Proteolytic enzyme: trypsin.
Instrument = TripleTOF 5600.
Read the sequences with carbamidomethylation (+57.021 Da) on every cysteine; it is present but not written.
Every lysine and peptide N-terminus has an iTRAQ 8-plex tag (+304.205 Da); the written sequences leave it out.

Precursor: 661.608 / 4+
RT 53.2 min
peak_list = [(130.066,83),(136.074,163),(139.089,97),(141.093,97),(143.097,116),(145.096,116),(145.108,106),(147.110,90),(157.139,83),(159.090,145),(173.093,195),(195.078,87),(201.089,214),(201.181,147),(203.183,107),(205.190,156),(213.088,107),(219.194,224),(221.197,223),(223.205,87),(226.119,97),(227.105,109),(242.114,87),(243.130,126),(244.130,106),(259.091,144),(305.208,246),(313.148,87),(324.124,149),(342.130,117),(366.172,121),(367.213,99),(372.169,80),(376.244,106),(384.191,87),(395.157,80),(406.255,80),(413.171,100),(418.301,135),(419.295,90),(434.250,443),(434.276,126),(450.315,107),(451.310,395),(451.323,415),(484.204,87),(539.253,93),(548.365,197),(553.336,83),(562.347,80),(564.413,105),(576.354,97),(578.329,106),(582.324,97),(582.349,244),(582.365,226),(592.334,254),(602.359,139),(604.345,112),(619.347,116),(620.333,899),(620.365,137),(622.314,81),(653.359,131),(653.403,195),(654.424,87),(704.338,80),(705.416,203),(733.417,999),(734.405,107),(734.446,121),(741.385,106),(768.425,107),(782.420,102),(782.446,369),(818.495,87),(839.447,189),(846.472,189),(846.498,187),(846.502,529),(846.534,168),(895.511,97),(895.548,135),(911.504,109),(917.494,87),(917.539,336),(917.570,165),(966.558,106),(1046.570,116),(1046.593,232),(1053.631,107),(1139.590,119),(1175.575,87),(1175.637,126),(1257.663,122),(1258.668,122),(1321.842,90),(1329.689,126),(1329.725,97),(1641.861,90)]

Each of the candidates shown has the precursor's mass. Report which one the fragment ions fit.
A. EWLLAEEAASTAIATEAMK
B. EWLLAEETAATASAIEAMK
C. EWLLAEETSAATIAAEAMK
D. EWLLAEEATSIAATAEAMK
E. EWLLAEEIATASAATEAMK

Candidate B. b and y ions matched: 11 for A, 13 for B, 11 for C, 11 for D and 11 for E.

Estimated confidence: high
Ions assigned:
159.090,imm W
226.119,int TAA-18
244.130,int TAA
406.255,a1
434.250,b1
451.323,y1
582.365,y2
592.334,a2
604.345,y9-18(2+)
620.333,b2
653.403,y3
705.416,a3
733.417,b3
782.446,y4
846.502,b4
895.511,y5
917.539,b5
966.558,y6
1046.593,b6
1175.637,b7
1258.668,b8-18
1329.689,b9-18